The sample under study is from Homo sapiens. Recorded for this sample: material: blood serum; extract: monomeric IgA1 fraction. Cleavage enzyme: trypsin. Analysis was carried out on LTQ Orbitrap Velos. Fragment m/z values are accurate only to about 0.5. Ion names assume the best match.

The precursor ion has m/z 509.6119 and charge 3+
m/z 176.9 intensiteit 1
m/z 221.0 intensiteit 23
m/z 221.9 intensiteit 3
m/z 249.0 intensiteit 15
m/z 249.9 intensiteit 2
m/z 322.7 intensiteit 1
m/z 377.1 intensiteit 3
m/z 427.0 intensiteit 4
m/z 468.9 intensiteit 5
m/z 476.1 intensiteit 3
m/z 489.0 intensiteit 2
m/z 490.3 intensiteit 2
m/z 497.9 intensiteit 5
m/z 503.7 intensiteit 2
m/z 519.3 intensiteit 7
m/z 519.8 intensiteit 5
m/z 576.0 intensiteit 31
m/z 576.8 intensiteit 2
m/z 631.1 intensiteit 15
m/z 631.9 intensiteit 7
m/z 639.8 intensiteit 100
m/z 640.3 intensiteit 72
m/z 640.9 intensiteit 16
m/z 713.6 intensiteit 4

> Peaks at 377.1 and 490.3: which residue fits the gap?
The gap equals 113.2 and corresponds to leucine or isoleucine (L/I), which has a residue mass of 113.1.

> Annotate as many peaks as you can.
468.9 -> y7^2+; 519.3 -> y8^2+ +T; 576.0 -> y9^2+ +L; 639.8 -> y10^2+ +Q; 427.0 -> y10^3+; 713.6 -> y11^2+ +F; 476.1 -> y11^3+; 249.0 -> b2 +TF; 377.1 -> b3 +Q; 490.3 -> b4 +L; 497.9 -> b8-18^2+; 221.0 -> a2; 631.1 -> y10-18^2+ or y10-17^2+

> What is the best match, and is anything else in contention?
TFQLTYEEVLKR
Match confidence: 99%

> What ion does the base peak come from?
m/z 639.8 represents y10^2+, namely the last 10 residues (QLTYEEVLKR), charge 2+.

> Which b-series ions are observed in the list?
b2, b3 and b4.

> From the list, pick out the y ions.
y7, y8, y9, y10 and y11.